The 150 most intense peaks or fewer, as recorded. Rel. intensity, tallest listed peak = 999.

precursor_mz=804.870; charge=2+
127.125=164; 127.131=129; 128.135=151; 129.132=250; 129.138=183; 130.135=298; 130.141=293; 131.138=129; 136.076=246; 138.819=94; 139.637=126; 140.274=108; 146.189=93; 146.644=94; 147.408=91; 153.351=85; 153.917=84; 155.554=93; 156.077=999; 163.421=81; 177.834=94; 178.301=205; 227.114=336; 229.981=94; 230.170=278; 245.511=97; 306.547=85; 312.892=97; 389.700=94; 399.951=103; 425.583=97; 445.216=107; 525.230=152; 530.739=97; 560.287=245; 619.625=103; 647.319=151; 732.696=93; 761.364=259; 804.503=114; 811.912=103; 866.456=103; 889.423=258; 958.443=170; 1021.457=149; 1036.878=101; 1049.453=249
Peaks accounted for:
y1 +H 156.08
y2 +A 227.11
y9++ 525.23
b3 +[+229.1629]-ESN 560.29
b4 +S 647.32
b5 +N 761.36
b6 +Q 889.42
b7 +C[+57.0215] 1049.45
a7 1021.46
imm. Y 136.08
intact tag 230.17
reporter 127.13
reporter 127.13
reporter 128.14
reporter 129.13
reporter 129.14
reporter 130.14
reporter 130.14
reporter 131.14
Sequence: [+229.1629]-ESNSNQC[+57.0215]VYAAH (confident)
Bond coverage: 7 of 11
Termini: one end was not made by the enzyme

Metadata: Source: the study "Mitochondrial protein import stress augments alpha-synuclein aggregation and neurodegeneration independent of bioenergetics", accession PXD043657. Species: Mus musculus. Recorded for this sample: material: spinal cord, Triton X-100 insoluble fraction; extract: 0.5% Triton X-100 insoluble fraction. The enzyme used for digestion was trypsin. Analysis was carried out on Orbitrap Fusion Lumos.